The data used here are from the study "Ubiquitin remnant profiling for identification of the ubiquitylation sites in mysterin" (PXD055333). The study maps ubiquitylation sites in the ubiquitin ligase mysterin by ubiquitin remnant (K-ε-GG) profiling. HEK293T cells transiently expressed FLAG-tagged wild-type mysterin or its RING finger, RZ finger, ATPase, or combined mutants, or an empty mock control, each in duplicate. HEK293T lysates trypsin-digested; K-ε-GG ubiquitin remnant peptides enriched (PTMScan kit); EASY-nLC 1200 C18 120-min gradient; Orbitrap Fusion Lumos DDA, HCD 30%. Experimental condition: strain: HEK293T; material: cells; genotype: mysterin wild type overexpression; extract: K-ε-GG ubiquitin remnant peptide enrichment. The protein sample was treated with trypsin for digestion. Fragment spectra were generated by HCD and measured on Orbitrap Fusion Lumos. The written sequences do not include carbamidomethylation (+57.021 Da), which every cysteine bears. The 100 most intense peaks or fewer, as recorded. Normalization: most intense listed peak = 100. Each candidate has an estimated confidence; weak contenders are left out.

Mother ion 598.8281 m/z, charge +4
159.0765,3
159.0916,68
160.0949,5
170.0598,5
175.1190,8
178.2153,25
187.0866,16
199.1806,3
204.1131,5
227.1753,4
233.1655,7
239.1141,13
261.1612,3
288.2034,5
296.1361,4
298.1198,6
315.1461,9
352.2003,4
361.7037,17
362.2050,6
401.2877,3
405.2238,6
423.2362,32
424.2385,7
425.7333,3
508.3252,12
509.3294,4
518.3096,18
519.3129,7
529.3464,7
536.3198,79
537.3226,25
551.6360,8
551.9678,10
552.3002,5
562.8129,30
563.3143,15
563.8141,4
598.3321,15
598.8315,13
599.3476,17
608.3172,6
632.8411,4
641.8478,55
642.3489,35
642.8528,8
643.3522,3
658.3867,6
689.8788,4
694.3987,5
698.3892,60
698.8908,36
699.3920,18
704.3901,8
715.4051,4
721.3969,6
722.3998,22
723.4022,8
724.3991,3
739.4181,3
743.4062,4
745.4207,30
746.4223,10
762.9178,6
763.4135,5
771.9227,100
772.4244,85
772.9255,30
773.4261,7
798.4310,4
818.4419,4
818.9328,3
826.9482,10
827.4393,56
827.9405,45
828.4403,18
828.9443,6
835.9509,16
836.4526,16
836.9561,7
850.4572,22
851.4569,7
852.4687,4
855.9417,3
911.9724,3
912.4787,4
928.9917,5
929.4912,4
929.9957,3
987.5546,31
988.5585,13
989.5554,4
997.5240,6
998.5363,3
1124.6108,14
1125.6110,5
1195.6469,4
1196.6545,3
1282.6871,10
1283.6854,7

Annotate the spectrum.
- 175.1190: y1 +R
- 288.2034: y2 +L
- 401.2877: y3 +L
- 529.3464: y4 +Q
- 658.3867: y5 +E
- 745.4207: y6 +S
- 987.5546: y7 +K[GG]
- 1124.6108: y8 +H
- 562.8129: y8 2+
- 1195.6469: y9 +A
- 1282.6871: y10 +S
- 641.8478: y10 2+
- 698.3892: y11 2+ +L
- 771.9227: y12 2+ +F
- 835.9509: y13 2+ +Q
- 928.9917: y14 2+ +W
- 239.1141: b2 +HT
- 352.2003: b3 +I
- 423.2362: b4 +A
- 536.3198: b5 +L
- 722.3998: b6 +W
- 361.7037: b6 2+
- 850.4572: b7 +Q
- 425.7333: b7 2+
- 997.5240: b8 +F
- 632.8411: y10-H2O 2+
- 689.8788: y11-NH3 2+
- 762.9178: y12-H2O 2+
- 826.9482: y13-H2O 2+
- 827.4393: y13-NH3 2+
- 405.2238: b4-H2O
- 518.3096: b5-H2O
- 704.3901: b6-H2O
- 508.3252: a5
- 598.8315: precursor 4+
- 1196.6545: precursor 2+
- 159.0765: int(SA)
- 199.1806: int(LL-CO)
- 227.1753: int(LL)
- 233.1655: int(FL-CO)
- 261.1612: int(FL)
- 296.1361: int(SAH)
- 315.1461: int(WQ)
- 159.0916: imm. W
- 160.0949: imm. W iso1
- 362.2050: b6 2+ iso1
- 424.2385: b4 iso1
- 509.3294: a5 iso1
- 519.3129: b5-H2O iso1
- 537.3226: b5 iso1
- 563.3143: y8 2+ iso1
- 563.8141: y8 2+ iso2
- 642.3489: y10 2+ iso1
- 642.8528: y10 2+ iso2
- 643.3522: y10 2+ iso3
- 698.8908: y11 2+ iso1
- 699.3920: y11 2+ iso2
- 723.4022: b6 iso1
- 724.3991: b6 iso2
- 746.4223: y6 iso1
- 763.4135: y12-H2O 2+ iso1
- 772.4244: y12 2+ iso1
- 772.9255: y12 2+ iso2
- 773.4261: y12 2+ iso3
- 827.9405: y13-NH3 2+ iso1
- 828.4403: y13-NH3 2+ iso2
- 828.9443: y13-NH3 2+ iso3
- 836.4526: y13 2+ iso1
- 836.9561: y13 2+ iso2
- 851.4569: b7 iso1
- 929.4912: y14 2+ iso1
- 929.9957: y14 2+ iso2
- 988.5585: y7 iso1
- 989.5554: y7 iso2
- 998.5363: b8 iso1
- 1125.6110: y8 iso1
- 1283.6854: y10 iso1

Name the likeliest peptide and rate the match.
* HTIALWQFLSAHK[GG]SEQLLR	99%

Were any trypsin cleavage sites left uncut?
Zero.

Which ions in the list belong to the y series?
y1, y2, y3, y4, y5, y6, y7, y8, y9, y10, y11, y12, y13 and y14.